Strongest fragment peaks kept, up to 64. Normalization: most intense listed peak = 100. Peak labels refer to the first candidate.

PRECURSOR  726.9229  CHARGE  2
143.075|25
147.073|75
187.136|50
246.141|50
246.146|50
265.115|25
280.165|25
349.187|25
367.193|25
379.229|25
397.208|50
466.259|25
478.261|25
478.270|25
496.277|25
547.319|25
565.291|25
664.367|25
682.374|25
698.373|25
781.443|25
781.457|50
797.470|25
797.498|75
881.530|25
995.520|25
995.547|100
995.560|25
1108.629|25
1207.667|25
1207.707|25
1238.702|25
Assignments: b10 (995.547), y2 (246.146), internal-PTPT (397.208), b3-18 (280.165), b5-18 (478.270), b5 (496.277), b7-18 (664.367), b7 (682.374), b8 (781.443), b11 (1108.629), b12 (1207.707), y12-18 (1238.702)
Interpretation: VPTPTVSVVDLVVQ
Assignment confidence: good
Modified residues: none
Theoretical neutral mass: 1451.8235 Da
Mass error: +5.3 ppm
From protein: Glyceraldehyde-3-phosphate dehydrogenase A, chloroplastic (GAPA, P50362)
Protein positions: 272-285
Species: Chlamydomonas reinhardtii
Specificity: one end was not made by the enzyme
Order taken from the database: V1-T5, V6-S7, V9-D10, V13-Q14

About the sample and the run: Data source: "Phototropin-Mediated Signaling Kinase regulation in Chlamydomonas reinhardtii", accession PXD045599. The sample was prepared from Chlamydomonas reinhardtii. Cleavage enzyme: trypsin. These spectra were measured on TripleTOF 5600.